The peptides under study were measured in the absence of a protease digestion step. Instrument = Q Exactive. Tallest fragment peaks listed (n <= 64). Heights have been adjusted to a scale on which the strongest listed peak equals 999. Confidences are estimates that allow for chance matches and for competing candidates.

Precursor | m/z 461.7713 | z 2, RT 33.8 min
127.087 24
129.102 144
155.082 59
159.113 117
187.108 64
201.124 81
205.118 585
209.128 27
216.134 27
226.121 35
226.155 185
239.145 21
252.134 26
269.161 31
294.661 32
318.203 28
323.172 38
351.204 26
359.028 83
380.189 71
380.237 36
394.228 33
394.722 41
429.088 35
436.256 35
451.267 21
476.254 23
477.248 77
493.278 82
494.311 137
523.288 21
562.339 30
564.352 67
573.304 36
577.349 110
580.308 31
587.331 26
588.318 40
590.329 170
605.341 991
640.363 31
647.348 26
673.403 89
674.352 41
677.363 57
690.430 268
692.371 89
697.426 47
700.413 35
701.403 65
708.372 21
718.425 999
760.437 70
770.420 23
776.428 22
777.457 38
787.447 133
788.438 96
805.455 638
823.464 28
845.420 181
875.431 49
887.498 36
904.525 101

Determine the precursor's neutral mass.
Using (m/z − 1.00728) × 2, the mass is 921.528 Da.

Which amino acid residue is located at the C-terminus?
Valine, V.

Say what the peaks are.
PG-CO internal: 127.087
PG internal: 155.082
y2-H2O: 187.108
LS internal: 201.124
y2: 205.118
b2-NH3: 209.128
PQ internal: 226.121
b2: 226.155
b5++: 239.145
PGP internal: 252.134
b6-NH3++: 294.661
y3: 318.203
PPQ internal: 323.172
b7-NH3++: 351.204
b8-H2O++: 394.228
b8-NH3++: 394.722
PPQL internal: 436.256
PGPPQ internal: 477.248
PPQLS internal: 523.288
a6: 577.349
b6-H2O: 587.331
b6-NH3: 588.318
PGPPQL internal: 590.329
b6: 605.341
y6: 640.363
a7: 690.430
b7-H2O: 700.413
b7-NH3: 701.403
b7: 718.425
y8-H2O: 776.428
a8: 777.457
b8-H2O: 787.447
b8-NH3: 788.438
b8: 805.455

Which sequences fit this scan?
KPGPPQLSV
Chance of being right: 0.99
Other possibilities: n/a

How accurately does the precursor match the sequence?
Taking 461.7715 as the calculated m/z, the error equals -0.3 ppm.

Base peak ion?
The annotation at m/z 718.425 is b7, which stands for the first 7 residues (KPGPPQL), charge 1+.

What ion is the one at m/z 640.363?
m/z 640.363 is y6: the last 6 residues (PPQLSV), charge 1+.